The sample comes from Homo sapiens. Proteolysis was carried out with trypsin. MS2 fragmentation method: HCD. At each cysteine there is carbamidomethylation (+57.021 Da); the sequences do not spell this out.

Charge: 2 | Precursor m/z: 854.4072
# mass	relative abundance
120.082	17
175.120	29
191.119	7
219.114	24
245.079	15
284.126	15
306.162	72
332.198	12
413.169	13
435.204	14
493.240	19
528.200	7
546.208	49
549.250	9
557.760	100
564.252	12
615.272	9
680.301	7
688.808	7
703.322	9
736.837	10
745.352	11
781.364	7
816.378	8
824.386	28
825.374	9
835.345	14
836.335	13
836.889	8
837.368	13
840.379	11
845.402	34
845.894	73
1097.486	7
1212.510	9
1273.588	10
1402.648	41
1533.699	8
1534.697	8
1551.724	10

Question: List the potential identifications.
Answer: FALFDEQHREEMR (near certain)

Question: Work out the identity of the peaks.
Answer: imm(F) at 120.082; y1 at 175.120; a2 at 191.119; b2 at 219.114; int(DE) at 245.079; y2 at 306.162; b3 at 332.198; y3 at 435.204; y7++ at 493.240; y8-NH3++ at 549.250; y8++ at 557.760; y4 at 564.252; y9++ at 615.272; y10-NH3++ at 680.301; y10++ at 688.808; y5-NH3 at 703.322; y11-NH3++ at 736.837; y11++ at 745.352; y6-NH3 at 840.379; precursor-H2O++ at 845.402; precursor-NH3++ at 845.894; y8-NH3 at 1097.486; y9-NH3 at 1212.510; b11 at 1402.648; b12 at 1533.699; b12 M+1 at 1534.697

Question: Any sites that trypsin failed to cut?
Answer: 1 missed: after R9.